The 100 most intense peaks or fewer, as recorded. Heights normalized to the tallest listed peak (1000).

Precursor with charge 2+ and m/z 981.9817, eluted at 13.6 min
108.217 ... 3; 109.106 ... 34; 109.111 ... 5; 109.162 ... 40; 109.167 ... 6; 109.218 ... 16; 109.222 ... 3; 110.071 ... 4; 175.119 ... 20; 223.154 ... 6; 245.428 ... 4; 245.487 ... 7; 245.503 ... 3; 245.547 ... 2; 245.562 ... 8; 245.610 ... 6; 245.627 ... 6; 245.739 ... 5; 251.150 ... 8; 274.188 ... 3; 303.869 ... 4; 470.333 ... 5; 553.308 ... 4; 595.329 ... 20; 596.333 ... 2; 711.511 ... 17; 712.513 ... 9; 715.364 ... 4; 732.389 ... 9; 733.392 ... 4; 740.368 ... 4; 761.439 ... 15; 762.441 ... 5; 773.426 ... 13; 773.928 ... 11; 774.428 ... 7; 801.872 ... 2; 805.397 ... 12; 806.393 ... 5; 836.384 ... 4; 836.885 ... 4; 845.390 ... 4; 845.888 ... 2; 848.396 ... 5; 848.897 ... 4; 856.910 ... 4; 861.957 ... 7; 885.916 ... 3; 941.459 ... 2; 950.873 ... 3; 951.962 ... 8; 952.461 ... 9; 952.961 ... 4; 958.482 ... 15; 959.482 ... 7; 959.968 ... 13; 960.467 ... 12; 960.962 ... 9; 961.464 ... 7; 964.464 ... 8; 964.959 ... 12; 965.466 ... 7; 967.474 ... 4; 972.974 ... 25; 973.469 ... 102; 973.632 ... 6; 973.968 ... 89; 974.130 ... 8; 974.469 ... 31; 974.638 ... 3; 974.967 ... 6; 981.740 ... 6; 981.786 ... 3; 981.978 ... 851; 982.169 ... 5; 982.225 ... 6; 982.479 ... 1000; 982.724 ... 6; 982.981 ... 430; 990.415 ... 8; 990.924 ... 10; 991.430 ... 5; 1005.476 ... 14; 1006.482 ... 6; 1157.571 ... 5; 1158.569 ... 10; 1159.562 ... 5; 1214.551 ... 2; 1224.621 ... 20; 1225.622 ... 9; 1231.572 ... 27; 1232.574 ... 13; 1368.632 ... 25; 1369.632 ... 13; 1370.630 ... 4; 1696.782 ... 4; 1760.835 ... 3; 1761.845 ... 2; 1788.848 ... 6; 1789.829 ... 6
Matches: {"HLTSRHPEAEMAQNSVR": "99%"}
Mods: none; Theoretical neutral mass: 1961.9490 Da; Mass error: -0.1 ppm; Matched intensity: 86%; Cleavages seen: 8 of 16; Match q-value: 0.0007; Measured neutral mass: 1961.949 Da; Residues whose order the peaks leave open: H1-L2, T3-R5, P7-E8, A9-E10, M11-N14
What each peak is: 982.479 is p++ M+1, 981.978 is p++, 982.981 is p++ M+2, 973.469 is p-NH3++, 973.968 is p-NH3++ M+1, 974.469 is p-NH3++ M+2, 1231.572 is y11, 972.974 is p-H2O++, 1368.632 is y12, 175.119 is y1, 595.329 is b5, 958.482 is b8, 1005.476 is y9, 1369.632 is y12 M+1, 1232.574 is y11 M+1, 805.397 is y7, 1158.569 is b10, 732.389 is b6, 251.150 is b2, 959.482 is b8 M+1, 1006.482 is y9 M+1, 223.154 is a2, 1788.848 is b16, 974.967 is p-NH3++ M+3, 806.393 is y7 M+1, 848.396 is y15-NH3++, 1370.630 is y12 M+2, 715.364 is b6-NH3, 110.071 is imm H, 733.392 is b6 M+1, 836.885 is b15-H2O++ M+1, 836.384 is b15-H2O++, 848.897 is y15-NH3++ M+1, 845.390 is b15++, 856.910 is y15++, 885.916 is b16-H2O++, 274.188 is y2, 801.872 is b14++, 596.333 is b5 M+1, 845.888 is b15++ M+1, 941.459 is b8-NH3, 1214.551 is y11-NH3

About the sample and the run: The sample was sourced from Homo sapiens. Experimental condition: material: right atrium biopsy; clinical group: mitral valve regurgitation; fraction: 1. Cleavage enzyme: trypsin. The instrument was Q Exactive, and the fragmentation method was HCD.